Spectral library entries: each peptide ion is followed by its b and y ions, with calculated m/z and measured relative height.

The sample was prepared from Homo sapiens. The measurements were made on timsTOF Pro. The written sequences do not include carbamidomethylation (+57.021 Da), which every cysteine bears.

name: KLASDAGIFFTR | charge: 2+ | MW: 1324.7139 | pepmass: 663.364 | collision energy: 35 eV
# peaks
[276.167, 204] y(2)
[400.255, 460] b(4)
[423.235, 190] y(3)
[515.282, 460] b(5)
[570.303, 999] y(4)
[586.320, 474] b(6)
[683.388, 211] y(5)
[740.409, 467] y(6)
[756.425, 226] b(8)
[811.446, 408] y(7)
[926.473, 292] y(8)
[1013.505, 387] y(9)
[1050.562, 190] b(10)
[1084.542, 270] y(10)
[1197.626, 357] y(11)

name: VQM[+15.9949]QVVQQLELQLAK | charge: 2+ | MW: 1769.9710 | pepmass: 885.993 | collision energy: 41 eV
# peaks
[228.134, 579] b(2)
[331.234, 372] y(3)
[375.170, 436] b(3)
[459.293, 404] y(4)
[503.228, 845] b(4)
[572.377, 484] y(5)
[602.297, 999] b(5)
[701.365, 420] b(6)
[701.419, 414] y(6)
[814.503, 298] y(7)
[829.424, 112] b(7)
[942.562, 351] y(8)
[957.482, 287] b(8)
[1070.566, 112] b(9)
[1070.620, 133] y(9)
[1169.689, 494] y(10)
[1199.609, 53] b(10)
[1268.757, 260] y(11)
[1396.816, 234] y(12)
[1543.851, 112] y(13)

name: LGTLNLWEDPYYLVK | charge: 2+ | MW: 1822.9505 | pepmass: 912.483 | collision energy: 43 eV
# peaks
[272.160, 818] b(3)
[499.287, 791] b(5)
[522.329, 519] y(4)
[612.372, 947] b(6)
[782.445, 791] y(6)
[798.451, 610] b(7)
[897.472, 558] y(7)
[927.493, 688] b(8)
[1026.514, 298] y(8)
[1042.520, 999] b(9)
[1139.573, 363] b(10)
[1212.594, 428] y(9)
[1302.636, 156] b(11)
[1325.678, 311] y(10)
[1439.721, 130] y(11)

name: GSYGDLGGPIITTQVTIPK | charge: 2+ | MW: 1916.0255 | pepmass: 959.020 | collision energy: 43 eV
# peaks
[244.166, 999] y(2)
[308.124, 144] b(3)
[357.250, 507] y(3)
[365.146, 418] b(4)
[458.297, 636] y(4)
[480.173, 528] b(5)
[557.366, 248] y(5)
[593.257, 855] b(6)
[650.278, 848] b(7)
[685.424, 236] y(6)
[707.299, 766] b(8)
[786.472, 314] y(7)
[804.352, 100] b(9)
[887.520, 685] y(8)
[917.436, 329] b(10)
[1000.604, 422] y(9)
[1030.520, 250] b(11)
[1113.688, 106] y(10)
[1131.568, 93] b(12)
[1210.741, 318] y(11)
[1232.616, 83] b(13)
[1267.762, 340] y(12)
[1324.783, 388] y(13)
[1360.674, 87] b(14)
[1437.868, 127] y(14)
[1459.743, 79] b(15)
[1560.790, 21] b(16)
[1609.916, 44] y(16)
[1673.875, 108] b(17)

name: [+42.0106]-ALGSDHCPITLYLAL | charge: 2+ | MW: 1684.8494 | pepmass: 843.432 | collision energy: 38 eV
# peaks
[227.139, 649] b(2)
[284.160, 999] b(3)
[316.223, 598] y(3)
[371.193, 538] b(4)
[479.286, 683] y(4)
[592.370, 444] y(5)
[623.278, 94] b(6)
[693.418, 589] y(6)
[783.309, 367] b(7)
[880.362, 384] b(8)
[993.446, 606] b(9)
[1094.494, 282] b(10)
[1207.578, 324] b(11)
[1370.641, 529] b(12)
[1483.725, 205] b(13)

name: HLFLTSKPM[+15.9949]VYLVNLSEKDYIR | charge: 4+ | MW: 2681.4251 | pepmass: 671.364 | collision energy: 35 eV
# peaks
[251.150, 999] b(2)
[288.203, 204] y(2)
[347.698, 288] y(5)²⁺
[398.219, 307] b(3)
[412.219, 261] y(6)²⁺
[414.242, 90] b(7)²⁺
[451.266, 310] y(3)
[455.735, 252] y(7)²⁺
[511.303, 117] b(4)
[512.277, 497] y(8)²⁺
[536.286, 163] b(9)²⁺
[566.293, 285] y(4)
[569.299, 228] y(9)²⁺
[585.821, 252] b(10)²⁺
[612.350, 149] b(5)
[618.833, 225] y(10)²⁺
[667.352, 380] b(11)²⁺
[694.388, 464] y(5)
[699.382, 193] b(6)
[723.894, 215] b(12)²⁺
[756.906, 179] y(12)²⁺
[773.429, 299] b(13)²⁺
[806.441, 128] y(13)²⁺
[823.431, 361] y(6)
[827.477, 255] b(7)
[830.450, 198] b(14)²⁺
[879.958, 160] y(14)²⁺
[886.992, 117] b(15)²⁺
[910.463, 269] y(7)
[928.485, 90] y(15)²⁺
[992.532, 130] y(16)²⁺
[1023.547, 136] y(8)
[1036.048, 166] y(17)²⁺
[1137.590, 130] y(9)
[1143.114, 62] y(19)²⁺
[1170.634, 60] b(10)
[1236.658, 114] y(10)
[1512.806, 27] y(12)

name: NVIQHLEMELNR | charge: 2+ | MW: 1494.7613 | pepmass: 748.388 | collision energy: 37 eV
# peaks
[214.119, 510] b(2)
[327.203, 677] b(3)
[402.246, 520] y(3)
[455.261, 656] b(4)
[531.289, 250] y(4)
[592.320, 749] b(5)
[662.329, 343] y(5)
[705.404, 323] b(6)
[791.372, 999] y(6)
[834.447, 312] b(7)
[904.456, 759] y(7)
[965.487, 427] b(8)
[1041.515, 759] y(8)
[1169.573, 677] y(9)
[1282.657, 343] y(10)

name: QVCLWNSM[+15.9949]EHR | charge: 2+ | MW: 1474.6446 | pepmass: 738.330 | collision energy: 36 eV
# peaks
[228.134, 490] b(2)
[312.178, 708] y(2)
[388.165, 300] b(3)
[441.220, 345] y(3)
[501.249, 554] b(4)
[588.256, 863] y(4)
[675.288, 672] y(5)
[687.328, 245] b(5)
[789.331, 708] y(6)
[975.410, 999] y(7)
[1035.439, 200] b(8)
[1088.494, 672] y(8)
[1164.481, 418] b(9)
[1248.525, 363] y(9)

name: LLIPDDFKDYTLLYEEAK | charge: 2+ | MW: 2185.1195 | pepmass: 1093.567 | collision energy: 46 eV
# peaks
[227.175, 760] b(2)
[340.259, 999] b(3)
[476.235, 477] y(4)
[552.339, 795] b(5)
[639.298, 443] y(5)
[752.383, 556] y(6)
[942.529, 284] b(8)
[1057.556, 590] b(9)
[1129.578, 556] y(9)
[1372.699, 375] y(11)

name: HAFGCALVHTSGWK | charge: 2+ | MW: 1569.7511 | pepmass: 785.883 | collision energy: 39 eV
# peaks
[209.103, 539] b(2)
[333.192, 517] y(2)
[356.172, 161] b(3)
[390.214, 884] y(3)
[477.246, 632] y(4)
[573.224, 333] b(5)
[578.293, 241] y(5)
[715.352, 609] y(6)
[757.345, 666] b(7)
[814.421, 448] y(7)
[856.413, 276] b(8)
[927.505, 333] y(8)
[998.542, 505] y(9)
[1158.572, 999] y(10)
[1238.573, 126] b(12)
[1362.662, 264] y(12)

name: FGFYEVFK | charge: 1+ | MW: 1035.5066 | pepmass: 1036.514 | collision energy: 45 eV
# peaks
[294.181, 999] y(2)
[352.166, 500] b(3)
[393.250, 636] y(3)
[522.292, 136] y(4)
[644.271, 659] b(5)
[685.356, 851] y(5)
[743.340, 477] b(6)
[832.424, 375] y(6)
[890.408, 500] b(7)

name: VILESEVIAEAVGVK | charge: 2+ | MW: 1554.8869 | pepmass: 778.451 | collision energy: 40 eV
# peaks
[213.160, 735] b(2)
[303.203, 694] y(3)
[326.244, 371] b(3)
[402.271, 347] y(4)
[455.286, 719] b(4)
[473.308, 388] y(5)
[542.318, 487] b(5)
[602.351, 545] y(6)
[671.361, 528] b(6)
[673.388, 999] y(7)
[770.429, 190] b(7)
[786.472, 636] y(8)
[885.540, 462] y(9)
[954.551, 471] b(9)
[1014.583, 83] y(10)
[1101.615, 347] y(11)
[1230.658, 83] y(12)
[1343.742, 264] y(13)

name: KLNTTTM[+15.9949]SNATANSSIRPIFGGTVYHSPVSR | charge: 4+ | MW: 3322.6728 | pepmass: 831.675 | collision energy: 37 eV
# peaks
[242.186, 354] b(2)
[341.685, 618] y(6)²⁺
[458.272, 333] y(4)
[545.304, 909] y(5)
[558.325, 257] b(5)
[590.287, 999] b(11)²⁺
[625.806, 354] b(12)²⁺
[653.831, 430] y(12)²⁺
[659.372, 305] b(6)
[682.363, 368] y(6)
[758.899, 333] y(14)²⁺
[845.426, 215] y(7)
[980.524, 298] y(18)²⁺
[1007.483, 458] b(9)
[1009.520, 139] b(19)²⁺
[1037.545, 430] y(19)²⁺
[1073.064, 243] y(20)²⁺
[1078.520, 166] b(10)
[1123.587, 361] y(21)²⁺
[1159.585, 437] y(11)
[1190.600, 354] b(23)²⁺
[1321.666, 430] b(25)²⁺

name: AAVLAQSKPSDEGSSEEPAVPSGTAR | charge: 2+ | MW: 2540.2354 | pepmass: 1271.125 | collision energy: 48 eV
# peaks
[355.234, 986] b(4)
[426.271, 999] b(5)
[588.310, 895] y(6)
[641.362, 363] b(7)
[687.378, 649] y(7)
[758.416, 480] y(8)
[769.457, 649] b(8)
[855.468, 636] y(9)
[953.541, 156] b(10)